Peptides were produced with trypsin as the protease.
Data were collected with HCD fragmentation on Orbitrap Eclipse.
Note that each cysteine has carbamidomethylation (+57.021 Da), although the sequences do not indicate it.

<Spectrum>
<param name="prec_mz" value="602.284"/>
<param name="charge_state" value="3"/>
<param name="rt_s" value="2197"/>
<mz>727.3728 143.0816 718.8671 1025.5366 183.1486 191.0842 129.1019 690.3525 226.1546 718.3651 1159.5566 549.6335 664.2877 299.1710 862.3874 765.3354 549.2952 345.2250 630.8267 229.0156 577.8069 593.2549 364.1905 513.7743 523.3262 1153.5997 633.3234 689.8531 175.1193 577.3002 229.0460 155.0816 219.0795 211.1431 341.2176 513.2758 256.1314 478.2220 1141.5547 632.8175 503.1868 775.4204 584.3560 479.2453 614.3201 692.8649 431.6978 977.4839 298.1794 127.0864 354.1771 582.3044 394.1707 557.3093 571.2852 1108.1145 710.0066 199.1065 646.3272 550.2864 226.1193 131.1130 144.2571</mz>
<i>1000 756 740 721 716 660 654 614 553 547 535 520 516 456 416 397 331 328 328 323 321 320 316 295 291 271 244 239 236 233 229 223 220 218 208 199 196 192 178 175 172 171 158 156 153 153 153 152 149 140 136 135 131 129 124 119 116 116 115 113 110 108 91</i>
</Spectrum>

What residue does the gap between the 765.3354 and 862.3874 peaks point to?
With a residue mass of 97.0528, proline (P) matches the gap of 97.0520.

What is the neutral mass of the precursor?
From (m/z − 1.00728) × 3 we get 1803.830 Da.

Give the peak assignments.
ion	m/z
a2	191.0842
y11	1159.5566
y6	664.2877
y8	862.3874
y7	765.3354
y5	593.2549
internal PKPLS	523.3262
y1	175.1193
b2	219.0795
y4	478.2220
b11	1141.5547
y8^2+	431.6978
b11^2+	571.2852

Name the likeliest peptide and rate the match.
SMSDPKPLSPTADESSR - near certain